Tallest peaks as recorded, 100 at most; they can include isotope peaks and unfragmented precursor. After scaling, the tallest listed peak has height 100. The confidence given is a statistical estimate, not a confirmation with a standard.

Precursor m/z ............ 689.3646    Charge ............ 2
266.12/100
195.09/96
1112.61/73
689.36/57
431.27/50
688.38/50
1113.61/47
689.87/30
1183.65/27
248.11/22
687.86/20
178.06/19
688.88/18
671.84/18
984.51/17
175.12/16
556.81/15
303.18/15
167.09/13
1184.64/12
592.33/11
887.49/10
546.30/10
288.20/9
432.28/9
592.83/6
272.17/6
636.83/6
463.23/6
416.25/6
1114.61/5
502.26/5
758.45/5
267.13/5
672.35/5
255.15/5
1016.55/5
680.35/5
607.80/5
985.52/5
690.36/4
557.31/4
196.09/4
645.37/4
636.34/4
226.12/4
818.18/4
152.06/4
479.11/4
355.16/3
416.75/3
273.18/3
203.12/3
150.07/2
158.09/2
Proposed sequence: GHAPQELVDQRK (confidence 0.99)
Mass error: -1.0 ppm
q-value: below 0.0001
Source protein: Multidrug resistance protein MdtA-like barrel-sandwich hybrid domain-containing protein (SPO0111, Q5LWQ4)
Taxon: Ruegeria pomeroyi
Observed mass: 1376.715 Da
Assignments:
167.09: a2
195.09: b2
196.09: b2 13C
226.12: int PQ
248.11: b3-H2O
266.12: b3
267.13: b3 13C
355.16: int PQE
431.27: y3
432.28: y3 13C
546.30: y4
556.81: y9 2+
557.31: y9 2+ 13C
592.33: y10 2+
592.83: y10 2+ 13C
607.80: b11-NH3 2+
645.37: y5
680.35: parent-H2O 2+
689.36: parent 2+
689.87: parent 2+ 13C
758.45: y6
887.49: y7
1112.61: y9
1113.61: y9 13C
1114.61: y9 13C2
1183.65: y10
1184.64: y10 13C

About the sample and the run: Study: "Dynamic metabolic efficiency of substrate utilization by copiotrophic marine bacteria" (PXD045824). The study's record names Alteromonas macleodii and Ruegeria pomeroyi DSS-3. Conditions of this sample: strain: DSS-3; material: cells; medium: acetate. The proteins underwent trypsin digestion. The mass spectrometer used for acquisition was Orbitrap Fusion.